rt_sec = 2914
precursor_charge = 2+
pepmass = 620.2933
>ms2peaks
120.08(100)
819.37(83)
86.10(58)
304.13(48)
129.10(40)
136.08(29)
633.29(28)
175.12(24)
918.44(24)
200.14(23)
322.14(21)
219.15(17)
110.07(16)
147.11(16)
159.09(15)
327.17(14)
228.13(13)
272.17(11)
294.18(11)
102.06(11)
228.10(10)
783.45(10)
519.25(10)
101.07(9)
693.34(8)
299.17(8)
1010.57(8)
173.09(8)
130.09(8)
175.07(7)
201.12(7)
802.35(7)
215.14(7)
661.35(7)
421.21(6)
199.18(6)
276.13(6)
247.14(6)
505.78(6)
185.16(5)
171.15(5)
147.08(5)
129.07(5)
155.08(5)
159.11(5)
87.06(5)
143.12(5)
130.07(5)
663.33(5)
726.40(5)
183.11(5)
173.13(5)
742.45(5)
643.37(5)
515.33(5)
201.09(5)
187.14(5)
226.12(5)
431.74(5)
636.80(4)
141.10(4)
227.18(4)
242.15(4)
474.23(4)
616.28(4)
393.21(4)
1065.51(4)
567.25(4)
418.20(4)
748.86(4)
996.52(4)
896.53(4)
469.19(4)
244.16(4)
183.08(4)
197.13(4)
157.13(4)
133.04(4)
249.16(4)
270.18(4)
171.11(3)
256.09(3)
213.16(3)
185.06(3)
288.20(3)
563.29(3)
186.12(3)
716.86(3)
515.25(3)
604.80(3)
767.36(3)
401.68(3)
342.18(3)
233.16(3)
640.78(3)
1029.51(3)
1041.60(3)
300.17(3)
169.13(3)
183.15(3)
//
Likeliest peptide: SSFVWNTNER (0.99)
Monoisotopic mass: 1238.5680 Da
Error: +3.3 ppm
Cleavages seen: 7 of 9
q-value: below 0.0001
Source protein: Nodal modulator 1 (100118729, A0A7M7H8G7)
Neutral mass: 1238.572 Da
Fragment annotation:
87.06: N immonium
102.06: E immonium
120.08: F immonium
147.08: a2+
159.09: W immonium
175.07: b2+
175.12: y1+
304.13: b3-H2O+
322.14: b3+
393.21: a4+
401.68: y6-NH3++
418.20: y3+
421.21: b4+
519.25: y4+
633.29: y5+
802.35: y6-NH3+
819.37: y6+
918.44: y7+
1065.51: y8+
Probable second peptide in the scan: NINLGTIVTHR, charge 2, m/z 619.36; its peaks: b2+ 228.13, b3+ 342.18, y7+ 783.45, y8+ 896.53, y9+ 1010.57

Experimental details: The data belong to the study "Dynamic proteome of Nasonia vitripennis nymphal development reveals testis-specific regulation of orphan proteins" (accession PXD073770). This one is from Nasonia vitripennis. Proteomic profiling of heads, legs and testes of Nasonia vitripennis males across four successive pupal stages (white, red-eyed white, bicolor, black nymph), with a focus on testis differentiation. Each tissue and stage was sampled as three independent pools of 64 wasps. Proteolysis: trypsin. Acquisition instrument: Q Exactive HF.